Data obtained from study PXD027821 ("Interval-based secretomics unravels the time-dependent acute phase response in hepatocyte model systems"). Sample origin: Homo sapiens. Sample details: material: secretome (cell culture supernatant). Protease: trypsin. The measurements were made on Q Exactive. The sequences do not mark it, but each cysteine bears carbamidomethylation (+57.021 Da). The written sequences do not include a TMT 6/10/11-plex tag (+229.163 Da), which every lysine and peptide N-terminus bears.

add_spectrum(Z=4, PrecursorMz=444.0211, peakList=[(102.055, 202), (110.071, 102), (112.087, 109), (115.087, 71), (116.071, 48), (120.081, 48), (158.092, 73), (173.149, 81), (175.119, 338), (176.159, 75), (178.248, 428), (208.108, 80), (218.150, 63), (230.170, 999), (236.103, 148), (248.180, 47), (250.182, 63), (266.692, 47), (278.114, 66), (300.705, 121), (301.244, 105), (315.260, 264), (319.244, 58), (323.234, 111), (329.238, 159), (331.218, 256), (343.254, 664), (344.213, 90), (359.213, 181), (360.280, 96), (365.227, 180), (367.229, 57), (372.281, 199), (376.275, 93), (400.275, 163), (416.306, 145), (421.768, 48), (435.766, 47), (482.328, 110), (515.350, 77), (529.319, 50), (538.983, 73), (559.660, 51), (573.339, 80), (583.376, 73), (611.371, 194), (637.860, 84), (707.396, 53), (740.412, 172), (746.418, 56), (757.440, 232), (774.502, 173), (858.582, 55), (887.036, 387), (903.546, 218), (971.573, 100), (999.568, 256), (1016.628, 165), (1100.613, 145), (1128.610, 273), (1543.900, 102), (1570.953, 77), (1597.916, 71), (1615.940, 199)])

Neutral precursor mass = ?
In daltons, 1772.055, from (m/z − 1.00728) × 4.

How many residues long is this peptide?
It contains 10 residues.

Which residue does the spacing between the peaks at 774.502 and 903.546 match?
The spacing comes out at 129.044. That corresponds to glutamate (E), residue mass 129.043.

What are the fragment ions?
- 175.119: y1+
- 266.692: y2++
- 323.234: y3++
- 774.502: y4+
- 903.546: y5+
- 1016.628: y6+
- 573.339: y7++
- 637.860: y8++
- 343.254: b1+
- 250.182: b2++
- 757.440: b4+
- 435.766: b5++
- 999.568: b6+
- 1128.610: b7+
- 158.092: y1-NH3+
- 515.350: y2-NH3+
- 707.396: y9-NH3++
- 482.328: b2-NH3+
- 611.371: b3-NH3+
- 740.412: b4-NH3+
- 315.260: a1+
- 971.573: a6+
- 1100.613: a7+
- 887.036: prec++
- 102.055: immonium E
- 112.087: immonium R-NH3
- 230.170: whole tag

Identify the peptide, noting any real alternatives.
LREEIEELKR
Conf.: 99%
Alternatives: -

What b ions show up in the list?
b1, b2, b4, b5, b6 and b7.

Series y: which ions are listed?
y1, y2, y3, y4, y5, y6, y7 and y8.

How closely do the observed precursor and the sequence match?
The deviation from the calculated m/z of 444.0213 is -0.5 ppm.

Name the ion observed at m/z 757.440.
That's b4+ at m/z 757.440, in other words the first 4 residues (LREE), charge 1+.